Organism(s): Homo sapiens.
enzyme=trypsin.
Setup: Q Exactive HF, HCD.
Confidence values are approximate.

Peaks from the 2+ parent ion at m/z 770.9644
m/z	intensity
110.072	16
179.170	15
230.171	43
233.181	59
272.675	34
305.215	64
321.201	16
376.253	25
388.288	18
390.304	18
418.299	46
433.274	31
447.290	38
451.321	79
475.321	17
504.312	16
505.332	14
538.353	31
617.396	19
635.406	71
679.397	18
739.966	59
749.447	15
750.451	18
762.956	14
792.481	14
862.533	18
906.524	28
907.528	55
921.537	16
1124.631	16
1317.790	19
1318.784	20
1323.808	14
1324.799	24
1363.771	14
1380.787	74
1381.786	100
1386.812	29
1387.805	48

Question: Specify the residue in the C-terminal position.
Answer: It is lysine (K).

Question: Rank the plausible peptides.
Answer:
  [TMTpro]-LSSSLNPSK[TMTpro] 0.99

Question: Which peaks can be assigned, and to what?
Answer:
- intact tag, 305.215
- a1, 390.304
- b1, 418.299
- y1, 451.321
- b2, 505.332
- y2, 538.353
- y3-H2O, 617.396
- y3, 635.406
- b4, 679.397
- y4, 749.447
- b5, 792.481
- y5, 862.533
- b6, 906.524